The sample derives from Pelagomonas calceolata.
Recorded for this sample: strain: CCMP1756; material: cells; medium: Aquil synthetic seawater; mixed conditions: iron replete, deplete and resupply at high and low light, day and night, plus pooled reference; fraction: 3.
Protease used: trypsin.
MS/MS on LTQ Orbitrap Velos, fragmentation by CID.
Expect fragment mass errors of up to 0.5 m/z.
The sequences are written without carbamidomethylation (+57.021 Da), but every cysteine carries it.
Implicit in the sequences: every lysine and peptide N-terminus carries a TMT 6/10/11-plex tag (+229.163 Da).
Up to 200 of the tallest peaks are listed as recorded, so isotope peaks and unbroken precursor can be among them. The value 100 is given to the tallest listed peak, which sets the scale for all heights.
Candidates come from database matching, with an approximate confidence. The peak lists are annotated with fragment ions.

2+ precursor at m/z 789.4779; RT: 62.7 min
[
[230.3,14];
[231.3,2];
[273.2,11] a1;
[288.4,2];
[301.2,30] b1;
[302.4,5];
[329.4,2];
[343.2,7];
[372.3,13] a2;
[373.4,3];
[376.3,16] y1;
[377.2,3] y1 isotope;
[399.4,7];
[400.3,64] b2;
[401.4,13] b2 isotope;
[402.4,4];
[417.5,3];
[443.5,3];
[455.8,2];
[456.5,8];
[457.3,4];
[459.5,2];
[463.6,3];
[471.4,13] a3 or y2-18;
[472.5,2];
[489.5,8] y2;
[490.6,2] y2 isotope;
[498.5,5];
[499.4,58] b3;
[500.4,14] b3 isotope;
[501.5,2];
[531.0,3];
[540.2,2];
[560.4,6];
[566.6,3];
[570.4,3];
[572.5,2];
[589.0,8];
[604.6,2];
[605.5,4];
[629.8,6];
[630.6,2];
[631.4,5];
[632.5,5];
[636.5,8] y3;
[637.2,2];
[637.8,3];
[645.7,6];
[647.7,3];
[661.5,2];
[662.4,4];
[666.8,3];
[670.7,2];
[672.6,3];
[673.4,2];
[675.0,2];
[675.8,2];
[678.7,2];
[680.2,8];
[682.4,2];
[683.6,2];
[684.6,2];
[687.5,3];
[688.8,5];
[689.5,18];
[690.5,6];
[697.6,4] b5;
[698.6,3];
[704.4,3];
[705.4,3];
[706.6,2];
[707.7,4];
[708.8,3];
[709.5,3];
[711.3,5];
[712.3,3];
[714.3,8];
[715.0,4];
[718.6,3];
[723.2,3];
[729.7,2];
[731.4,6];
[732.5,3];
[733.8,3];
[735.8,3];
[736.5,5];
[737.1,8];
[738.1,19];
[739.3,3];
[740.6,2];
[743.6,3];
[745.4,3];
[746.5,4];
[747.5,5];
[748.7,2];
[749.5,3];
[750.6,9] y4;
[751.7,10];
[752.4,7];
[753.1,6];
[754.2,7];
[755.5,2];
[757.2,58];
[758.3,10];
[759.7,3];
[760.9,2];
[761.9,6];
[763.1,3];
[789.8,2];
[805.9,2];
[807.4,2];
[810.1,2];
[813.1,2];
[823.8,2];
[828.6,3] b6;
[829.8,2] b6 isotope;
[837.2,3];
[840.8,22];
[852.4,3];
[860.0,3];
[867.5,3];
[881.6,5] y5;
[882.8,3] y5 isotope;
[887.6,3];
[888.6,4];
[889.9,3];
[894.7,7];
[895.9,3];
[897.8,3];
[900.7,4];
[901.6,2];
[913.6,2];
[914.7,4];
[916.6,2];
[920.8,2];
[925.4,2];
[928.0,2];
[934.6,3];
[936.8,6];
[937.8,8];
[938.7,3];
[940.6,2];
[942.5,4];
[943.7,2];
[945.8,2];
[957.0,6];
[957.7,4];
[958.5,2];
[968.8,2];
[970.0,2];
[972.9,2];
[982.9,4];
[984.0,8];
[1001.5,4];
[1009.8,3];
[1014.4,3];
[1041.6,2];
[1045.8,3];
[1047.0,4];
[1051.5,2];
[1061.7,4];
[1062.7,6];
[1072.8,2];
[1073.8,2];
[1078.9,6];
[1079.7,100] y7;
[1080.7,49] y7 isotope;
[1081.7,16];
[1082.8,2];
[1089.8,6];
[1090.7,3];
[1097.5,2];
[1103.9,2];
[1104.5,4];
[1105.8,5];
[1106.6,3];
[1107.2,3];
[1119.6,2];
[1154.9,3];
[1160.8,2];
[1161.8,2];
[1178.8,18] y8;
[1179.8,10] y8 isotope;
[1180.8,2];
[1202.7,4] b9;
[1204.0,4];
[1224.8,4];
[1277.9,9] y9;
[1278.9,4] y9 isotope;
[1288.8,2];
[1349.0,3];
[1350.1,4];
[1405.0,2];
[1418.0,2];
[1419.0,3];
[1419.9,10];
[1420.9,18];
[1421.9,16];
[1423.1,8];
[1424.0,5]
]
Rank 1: AVVPTMNFLK
Assignment confidence: high, 99%
PTMs: only the fixed ones
Chemical formula: C68[13C]8H126N14[15N]2O17S
Precursor mass error: -0.3 ppm
Backbone bonds with an ion: 8 of 9
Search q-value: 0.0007
Protein's organism: Pelagomonas calceolata
Measured neutral mass: 1576.941 Da